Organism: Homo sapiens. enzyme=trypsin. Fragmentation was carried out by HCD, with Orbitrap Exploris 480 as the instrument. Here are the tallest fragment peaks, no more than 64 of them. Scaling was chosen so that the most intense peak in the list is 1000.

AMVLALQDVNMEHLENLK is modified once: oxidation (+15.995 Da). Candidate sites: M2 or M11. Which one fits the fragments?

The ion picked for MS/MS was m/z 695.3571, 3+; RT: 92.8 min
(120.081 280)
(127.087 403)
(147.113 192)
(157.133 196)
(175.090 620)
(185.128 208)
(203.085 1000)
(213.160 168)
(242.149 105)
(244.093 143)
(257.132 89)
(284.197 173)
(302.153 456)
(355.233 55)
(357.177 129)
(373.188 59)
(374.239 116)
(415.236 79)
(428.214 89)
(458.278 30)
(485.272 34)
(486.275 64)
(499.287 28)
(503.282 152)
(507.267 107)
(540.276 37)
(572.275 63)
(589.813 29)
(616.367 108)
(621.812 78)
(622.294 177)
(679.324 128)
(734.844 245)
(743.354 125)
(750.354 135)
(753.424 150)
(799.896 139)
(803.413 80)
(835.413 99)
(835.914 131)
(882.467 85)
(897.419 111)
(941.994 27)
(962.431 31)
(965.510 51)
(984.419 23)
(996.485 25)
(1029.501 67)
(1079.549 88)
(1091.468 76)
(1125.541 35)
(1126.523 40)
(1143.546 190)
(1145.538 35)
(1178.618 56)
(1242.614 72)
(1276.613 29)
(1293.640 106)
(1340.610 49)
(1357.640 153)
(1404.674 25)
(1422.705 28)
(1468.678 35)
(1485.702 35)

With the modification on M11 there is a fit to b2+ at 203.085, b3+ at 302.153 and y9+ at 1143.546; with it on M2 there is not. With the modification at M11, the peptide reads AMVLALQDVNM(+15.99)EHLENLK.

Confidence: high
Matched peaks:
147.11 → y1+
374.24 → y3+
503.28 → y4+
616.37 → y5+
753.42 → y6+
882.47 → y7+
1029.50 → y8+
1143.55 → y9+
572.28 → y9++
1242.61 → y10+
621.81 → y10++
1357.64 → y11+
679.32 → y11++
1485.70 → y12+
743.35 → y12++
799.90 → y13++
835.41 → y14++
203.09 → b2+
302.15 → b3+
415.24 → b4+
486.28 → b5+
1468.68 → b13+
734.84 → b13++
485.27 → y4-H2O+
965.51 → y8-CH4SO+
1079.55 → y9-CH4SO+
1125.54 → y9-H2O+
1126.52 → y9-NH3+
540.28 → y9-CH4SO++
1178.62 → y10-CH4SO+
589.81 → y10-CH4SO++
1293.64 → y11-CH4SO+
1340.61 → y11-NH3+
803.41 → y14-CH4SO++
175.09 → a2+
458.28 → a5+
157.13 → internal-LA-CO
185.13 → internal-LA
213.16 → internal-VL
242.15 → internal-LQ
244.09 → internal-QD
284.20 → internal-VLA
357.18 → internal-LQD
428.21 → internal-ALQD
835.91 → y14++ iso1